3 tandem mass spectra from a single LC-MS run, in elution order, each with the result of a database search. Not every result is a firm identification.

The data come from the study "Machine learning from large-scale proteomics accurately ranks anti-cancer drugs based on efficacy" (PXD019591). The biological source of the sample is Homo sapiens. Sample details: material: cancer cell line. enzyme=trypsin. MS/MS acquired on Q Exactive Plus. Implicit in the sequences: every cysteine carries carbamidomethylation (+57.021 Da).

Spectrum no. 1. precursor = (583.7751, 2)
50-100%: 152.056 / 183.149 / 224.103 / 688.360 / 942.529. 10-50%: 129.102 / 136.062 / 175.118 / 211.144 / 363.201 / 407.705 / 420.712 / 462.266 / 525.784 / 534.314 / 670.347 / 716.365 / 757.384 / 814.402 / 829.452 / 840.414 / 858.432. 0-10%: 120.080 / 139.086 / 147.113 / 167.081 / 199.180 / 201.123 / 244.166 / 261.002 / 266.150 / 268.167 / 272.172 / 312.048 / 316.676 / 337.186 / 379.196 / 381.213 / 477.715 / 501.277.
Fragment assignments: -
Leading candidate: unknown

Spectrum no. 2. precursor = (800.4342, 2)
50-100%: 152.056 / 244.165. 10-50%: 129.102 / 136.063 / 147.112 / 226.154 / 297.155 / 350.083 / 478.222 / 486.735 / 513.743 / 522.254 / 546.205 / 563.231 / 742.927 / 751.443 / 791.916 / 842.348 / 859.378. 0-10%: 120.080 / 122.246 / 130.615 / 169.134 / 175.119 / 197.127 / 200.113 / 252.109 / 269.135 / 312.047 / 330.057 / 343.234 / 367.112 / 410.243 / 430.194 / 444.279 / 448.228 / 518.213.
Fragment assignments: -
Leading candidate: unassigned

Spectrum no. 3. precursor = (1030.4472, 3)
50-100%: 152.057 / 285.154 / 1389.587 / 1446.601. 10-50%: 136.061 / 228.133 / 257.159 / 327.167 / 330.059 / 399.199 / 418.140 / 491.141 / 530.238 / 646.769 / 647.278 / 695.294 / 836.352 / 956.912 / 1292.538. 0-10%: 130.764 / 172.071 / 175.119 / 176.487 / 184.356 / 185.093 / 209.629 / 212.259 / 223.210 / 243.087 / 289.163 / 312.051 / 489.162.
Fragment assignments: -
Leading candidate: none found